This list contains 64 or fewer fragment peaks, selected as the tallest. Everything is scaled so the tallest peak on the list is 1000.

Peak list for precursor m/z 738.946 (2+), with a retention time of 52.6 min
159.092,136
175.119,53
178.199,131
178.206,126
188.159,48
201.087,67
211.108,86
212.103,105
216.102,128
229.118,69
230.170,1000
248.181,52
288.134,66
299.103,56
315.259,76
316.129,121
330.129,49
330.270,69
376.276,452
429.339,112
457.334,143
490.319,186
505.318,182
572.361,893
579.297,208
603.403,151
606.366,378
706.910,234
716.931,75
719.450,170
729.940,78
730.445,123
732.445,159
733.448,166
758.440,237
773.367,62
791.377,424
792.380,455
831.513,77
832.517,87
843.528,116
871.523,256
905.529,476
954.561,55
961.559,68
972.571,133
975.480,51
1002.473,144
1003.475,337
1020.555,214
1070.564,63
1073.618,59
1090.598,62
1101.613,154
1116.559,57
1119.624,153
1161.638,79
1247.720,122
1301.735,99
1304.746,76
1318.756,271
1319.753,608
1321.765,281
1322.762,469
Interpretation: K[+229.1629]VDWLTEK[+229.1629], probability 0.50; [+229.1629]-KVDWLTEK[+229.1629], probability 0.45
Assigned peaks for the first candidate: imm W 159.092; cleaved tag 230.170; a1 330.270; y1 376.276; a2 429.339; b2 457.334; y2 505.318; b3 572.361; y3 606.366; y4 719.450; precursor-H2O++ 729.940; a4 730.445; b4 758.440; a5 843.528; b5 871.523; y5 905.529; b6-H2O 954.561; b6 972.571; y6 1020.555; a7 1073.618; b7 1101.613; y7 1119.624

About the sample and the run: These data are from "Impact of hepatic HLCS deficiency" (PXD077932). The sample was sourced from Mus musculus. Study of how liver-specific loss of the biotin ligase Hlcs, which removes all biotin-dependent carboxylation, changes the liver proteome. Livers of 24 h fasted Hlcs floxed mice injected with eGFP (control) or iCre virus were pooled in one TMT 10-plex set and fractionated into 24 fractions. The sample: run type: fraction series; material: liver; genotype: Hlcs floxed; time: 24 h fasted; tmt mix: eGFP-injected control and iCre-injected Hlcs liver knockout; fraction: 7. The proteins had been digested by trypsin. Data were collected with HCD fragmentation on Orbitrap Fusion Lumos.